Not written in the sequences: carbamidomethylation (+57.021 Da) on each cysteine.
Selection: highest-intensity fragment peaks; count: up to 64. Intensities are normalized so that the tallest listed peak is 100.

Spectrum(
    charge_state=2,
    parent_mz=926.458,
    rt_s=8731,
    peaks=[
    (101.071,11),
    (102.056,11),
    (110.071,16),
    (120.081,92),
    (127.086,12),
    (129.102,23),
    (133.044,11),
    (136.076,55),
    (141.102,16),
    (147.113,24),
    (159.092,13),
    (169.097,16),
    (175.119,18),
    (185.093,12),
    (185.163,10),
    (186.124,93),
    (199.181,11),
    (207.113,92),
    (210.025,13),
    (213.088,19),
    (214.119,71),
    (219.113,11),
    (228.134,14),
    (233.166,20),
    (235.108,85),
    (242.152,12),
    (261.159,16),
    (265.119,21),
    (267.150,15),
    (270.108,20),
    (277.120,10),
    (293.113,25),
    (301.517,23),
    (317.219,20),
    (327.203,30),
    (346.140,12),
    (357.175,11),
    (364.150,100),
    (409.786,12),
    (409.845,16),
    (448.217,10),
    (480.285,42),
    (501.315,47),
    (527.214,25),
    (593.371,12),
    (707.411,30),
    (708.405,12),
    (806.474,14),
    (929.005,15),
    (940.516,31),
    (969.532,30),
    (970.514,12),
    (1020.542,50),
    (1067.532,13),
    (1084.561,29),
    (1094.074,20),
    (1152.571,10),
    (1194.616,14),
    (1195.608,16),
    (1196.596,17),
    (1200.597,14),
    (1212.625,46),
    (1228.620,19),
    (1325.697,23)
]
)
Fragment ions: 147.11 -> y1 | 317.22 -> y3 | 480.29 -> y4 | 593.37 -> y5 | 707.41 -> y6 | 806.47 -> y7 | 969.53 -> y8 | 1084.56 -> y9 | 1212.63 -> y10 | 1325.70 -> y11 | 235.11 -> b2 | 364.15 -> b3 | 527.21 -> b4 | 129.10 -> y1-H2O | 1067.53 -> y9-NH3 | 1194.62 -> y10-H2O | 1195.61 -> y10-NH3 | 346.14 -> b3-H2O | 207.11 -> a2 | 186.12 -> int(VN-CO) | 214.12 -> int(VN) | 228.13 -> int(NI) | 242.15 -> int(IQ) | 265.12 -> int(EY-CO) | 277.12 -> int(FE) | 293.11 -> int(EY) | 327.20 -> int(VNI) | 357.18 -> int(IQD) | 448.22 -> int(NIYG) | 101.07 -> immonium Q | 102.06 -> immonium E | 120.08 -> immonium F | 136.08 -> immonium Y
Likeliest peptide: SFEYIQDYVNIYGLK
Confidence: almost certain, 99%
Explained intensity: 67%; Backbone bonds with an ion: 12 of 14; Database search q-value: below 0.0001; Neutral mass: 1850.901 Da; Order not shown by the fragments: S1-F2, G13-L14

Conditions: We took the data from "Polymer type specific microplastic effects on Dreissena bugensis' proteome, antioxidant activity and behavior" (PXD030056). This one is from Dreissena rostriformis bugensis. The sample: material: digestive gland. The digestion used trypsin. Source instrument: Q Exactive HF-X.